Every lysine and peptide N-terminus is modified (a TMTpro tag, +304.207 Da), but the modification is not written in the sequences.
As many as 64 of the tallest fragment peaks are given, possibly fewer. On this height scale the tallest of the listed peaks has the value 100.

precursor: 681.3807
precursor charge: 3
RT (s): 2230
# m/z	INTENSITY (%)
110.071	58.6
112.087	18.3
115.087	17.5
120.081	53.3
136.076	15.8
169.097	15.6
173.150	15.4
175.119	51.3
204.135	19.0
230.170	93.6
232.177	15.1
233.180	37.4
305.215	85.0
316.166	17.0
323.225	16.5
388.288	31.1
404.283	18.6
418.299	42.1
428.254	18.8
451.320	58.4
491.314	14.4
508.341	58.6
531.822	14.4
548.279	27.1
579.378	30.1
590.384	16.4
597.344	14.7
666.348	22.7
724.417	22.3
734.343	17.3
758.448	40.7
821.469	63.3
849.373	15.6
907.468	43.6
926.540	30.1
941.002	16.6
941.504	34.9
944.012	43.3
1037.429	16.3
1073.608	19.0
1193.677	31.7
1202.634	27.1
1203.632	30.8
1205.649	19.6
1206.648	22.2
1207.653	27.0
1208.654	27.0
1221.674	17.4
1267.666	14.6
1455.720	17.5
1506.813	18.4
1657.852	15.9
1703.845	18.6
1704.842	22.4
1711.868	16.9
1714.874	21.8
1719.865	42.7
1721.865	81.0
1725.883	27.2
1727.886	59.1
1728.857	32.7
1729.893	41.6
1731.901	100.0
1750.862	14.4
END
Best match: LSNRPAFMPSEGK, probable; ISNRPAFMPSEGK, unlikely
Calculated monoisotopic mass: 2041.1276 Da
Identified fragments for the leading candidate: y1 (451.320), y2 (508.341), y4 (724.417), y5 (821.469), y9 (1267.666), b1 (418.299), b8 (1221.674), y2-NH3 (491.314), b4-NH3 (758.448), b5-NH3++ (428.254), b6-NH3 (926.540), b7-NH3 (1073.608), a8 (1193.677), int. PAF (316.166), immonium R-NH3 (112.087), immonium F (120.081), cleaved tag (305.215)

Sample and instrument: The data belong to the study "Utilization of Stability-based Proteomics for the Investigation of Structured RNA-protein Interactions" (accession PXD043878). Sample species: Homo sapiens. Recorded for this sample: strain: LNCaP; material: nuclear lysate. Digestion enzyme: trypsin. Recorded with HCD fragmentation (instrument: Orbitrap Exploris 480).